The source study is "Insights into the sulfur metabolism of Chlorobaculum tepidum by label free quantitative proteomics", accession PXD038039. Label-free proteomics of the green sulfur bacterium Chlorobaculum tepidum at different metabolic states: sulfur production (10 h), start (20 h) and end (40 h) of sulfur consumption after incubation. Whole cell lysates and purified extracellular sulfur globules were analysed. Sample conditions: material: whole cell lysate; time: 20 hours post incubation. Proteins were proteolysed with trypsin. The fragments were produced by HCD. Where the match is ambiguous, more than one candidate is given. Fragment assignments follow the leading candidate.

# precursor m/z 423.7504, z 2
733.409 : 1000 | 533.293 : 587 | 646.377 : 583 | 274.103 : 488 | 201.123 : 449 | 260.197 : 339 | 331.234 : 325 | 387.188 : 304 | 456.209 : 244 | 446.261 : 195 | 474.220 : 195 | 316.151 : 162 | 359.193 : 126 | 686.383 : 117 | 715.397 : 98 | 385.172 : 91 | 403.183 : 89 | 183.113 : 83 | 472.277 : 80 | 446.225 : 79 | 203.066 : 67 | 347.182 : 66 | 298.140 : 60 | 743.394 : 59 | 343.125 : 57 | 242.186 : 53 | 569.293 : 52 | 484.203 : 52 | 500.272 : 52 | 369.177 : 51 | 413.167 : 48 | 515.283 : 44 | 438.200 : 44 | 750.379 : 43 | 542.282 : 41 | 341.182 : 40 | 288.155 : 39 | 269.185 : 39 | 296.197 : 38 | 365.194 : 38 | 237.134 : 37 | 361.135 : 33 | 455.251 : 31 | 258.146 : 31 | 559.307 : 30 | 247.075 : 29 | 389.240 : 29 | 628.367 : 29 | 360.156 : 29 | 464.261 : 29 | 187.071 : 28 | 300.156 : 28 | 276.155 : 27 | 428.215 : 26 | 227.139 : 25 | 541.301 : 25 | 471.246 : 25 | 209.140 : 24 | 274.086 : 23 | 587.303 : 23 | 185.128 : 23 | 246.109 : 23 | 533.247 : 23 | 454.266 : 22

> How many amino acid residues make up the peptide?
A total of 8 residues.

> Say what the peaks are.
y(7) 733.409; y(5) 533.293; y(6) 646.377; SDA internal 274.103; b(2) 201.123; y(2) 260.197; y(3) 331.234; LSDA internal 387.188; y(4) 446.261; LSD internal 316.151; y(7)-H2O 715.397; SLSD internal 403.183; b(2)-H2O 183.113; SD internal 203.066; LSD-H2O internal 298.140; y(2)-H2O 242.186; b(6)-H2O 569.293; y(5)-H2O 515.283; SLS internal 288.155; b(3)-H2O 296.197; y(5)-H2O 2+ 258.146; a(6) 559.307; y(6)-H2O 628.367; DA internal 187.071; DAL internal 300.156; b(6) 587.303; AL internal 185.128

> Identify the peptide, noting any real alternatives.
LSLSDALK (0.99)

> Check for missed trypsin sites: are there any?
No, none.

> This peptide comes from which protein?
LipD protein, putative (CT2049, Q8KAV2), residues 30 to 37.